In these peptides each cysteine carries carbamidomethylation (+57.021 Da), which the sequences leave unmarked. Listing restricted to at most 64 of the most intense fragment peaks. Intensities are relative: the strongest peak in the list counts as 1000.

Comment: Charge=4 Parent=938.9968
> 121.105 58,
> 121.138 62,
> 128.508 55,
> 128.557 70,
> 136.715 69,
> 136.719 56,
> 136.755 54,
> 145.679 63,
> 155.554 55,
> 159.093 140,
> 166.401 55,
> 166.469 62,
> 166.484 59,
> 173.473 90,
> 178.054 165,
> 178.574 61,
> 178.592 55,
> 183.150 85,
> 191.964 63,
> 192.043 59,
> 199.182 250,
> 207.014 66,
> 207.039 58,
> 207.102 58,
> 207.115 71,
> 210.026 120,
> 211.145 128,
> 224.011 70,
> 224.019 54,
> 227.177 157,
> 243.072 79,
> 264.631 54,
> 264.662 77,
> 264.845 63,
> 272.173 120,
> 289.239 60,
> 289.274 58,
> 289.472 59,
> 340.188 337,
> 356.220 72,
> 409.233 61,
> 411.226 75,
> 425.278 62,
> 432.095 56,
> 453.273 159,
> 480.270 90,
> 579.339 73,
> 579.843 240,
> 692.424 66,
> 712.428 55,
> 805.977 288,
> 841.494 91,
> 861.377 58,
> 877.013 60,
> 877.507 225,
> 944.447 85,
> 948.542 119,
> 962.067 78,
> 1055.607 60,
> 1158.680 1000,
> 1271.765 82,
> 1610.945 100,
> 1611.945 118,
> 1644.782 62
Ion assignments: 272.173 = y2; 409.233 = y3; 480.270 = y4; 579.339 = y5; 692.424 = y6; 877.507 = y8; 948.542 = y9; 1158.680 = y11; 579.843 = y11^2; 1271.765 = y12; 1610.945 = y15; 805.977 = y15^2; 841.494 = y16^2; 877.013 = y17^2; 962.067 = y19^2; 227.177 = b2; 356.220 = b3; 1644.782 = b15; 944.447 = b17^2; 199.182 = a2; 183.150 = internal LP-CO; 211.145 = internal LP; 340.188 = internal ELP; 411.226 = internal APLE; 453.273 = internal PLEI; 159.093 = Imm-W; 1611.945 = y15 iso1
Peptide call: LLEEGELPDHPADEVWGLAAPLEIPLAGQIVAHPR (very high)
Modified residues: none | Molecular formula: C171H266N44O51 | Precursor mass error: +0.2 ppm | Explained intensity: 64% | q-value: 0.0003

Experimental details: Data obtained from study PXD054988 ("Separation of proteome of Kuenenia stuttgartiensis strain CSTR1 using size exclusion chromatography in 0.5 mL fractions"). The material is from Candidatus Kuenenia stuttgartensis. Cell extract of the anammox bacterium Kuenenia stuttgartiensis strain CSTR1 was separated by size exclusion chromatography into 0.5 mL fractions. Each fraction and the crude extract were analysed by shotgun proteomics to map protein elution profiles. French press lysis, SEC (Superdex 200, 100 mM ammonium bicarbonate), GAPDH internal standard, DTT/IAA, trypsin digestion, C18 desalting, nano-LC-MS/MS on Orbitrap Fusion, 60 min gradient. Experimental condition: run type: fraction series; strain: CSTR1; material: cell extract; extract: size exclusion fraction F3 (0.5 mL); fraction: F3. Digestion of the proteins employed trypsin. How were the spectra acquired? On Orbitrap Fusion, using HCD.